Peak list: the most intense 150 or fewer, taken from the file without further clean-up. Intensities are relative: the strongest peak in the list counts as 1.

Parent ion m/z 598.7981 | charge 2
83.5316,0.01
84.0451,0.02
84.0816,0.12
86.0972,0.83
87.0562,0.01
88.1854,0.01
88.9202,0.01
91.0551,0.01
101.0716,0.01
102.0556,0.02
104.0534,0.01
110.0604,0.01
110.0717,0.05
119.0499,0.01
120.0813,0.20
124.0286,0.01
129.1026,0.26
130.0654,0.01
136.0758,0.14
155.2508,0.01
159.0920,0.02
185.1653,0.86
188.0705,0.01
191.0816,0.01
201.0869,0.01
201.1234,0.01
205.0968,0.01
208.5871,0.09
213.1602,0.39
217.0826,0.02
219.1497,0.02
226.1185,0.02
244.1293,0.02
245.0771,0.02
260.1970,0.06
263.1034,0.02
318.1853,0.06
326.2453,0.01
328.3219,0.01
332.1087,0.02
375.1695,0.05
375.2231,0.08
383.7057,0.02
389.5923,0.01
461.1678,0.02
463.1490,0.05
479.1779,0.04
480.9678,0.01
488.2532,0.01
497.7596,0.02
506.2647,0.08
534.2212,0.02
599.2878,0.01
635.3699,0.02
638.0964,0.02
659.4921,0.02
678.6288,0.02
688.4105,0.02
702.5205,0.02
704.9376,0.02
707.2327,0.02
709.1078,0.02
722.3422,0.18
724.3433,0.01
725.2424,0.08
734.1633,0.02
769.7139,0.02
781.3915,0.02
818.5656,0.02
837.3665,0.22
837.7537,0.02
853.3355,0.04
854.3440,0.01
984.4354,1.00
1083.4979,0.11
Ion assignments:
ion	m/z
y8	984.44
a2	185.17
immonium L/I	86.10
b2	213.16
y7	837.37
immonium F	120.08
y6	722.34
immonium K-NH3	84.08
y9	1083.50
y4	506.26
y3	375.22
y2	260.20
int DSEM	463.15
int MDK	375.17
int FDSE	479.18
int FD	263.10
int DSE	332.11
immonium E-H2O	84.05
int SE	217.08
immonium E	102.06
int DK	244.13
immonium M	104.05
y4-H2O	488.25
Likeliest peptide: IVFDSEMDKL
Match confidence: confident
Modified residues: none
Calculated mass: 1195.5795 Da
Mass error: +1.8 ppm
Intensity explained: 76%
Bond coverage: 7 of 9
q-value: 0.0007
Source protein: DNA-directed RNA polymerase I subunit RPA1 (POLR1A, O95602)
Position in protein: 400-409

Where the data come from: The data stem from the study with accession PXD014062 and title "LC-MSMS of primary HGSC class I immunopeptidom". In terms of species, the sample is from Homo sapiens. The sample: material: ovarian tumor tissue; clinical group: high-grade serous ovarian carcinoma; extract: MHC class I immunoprecipitated peptides (W6/32). The analysis was done without digesting the sample with a protease. Instrument = Q Exactive HF.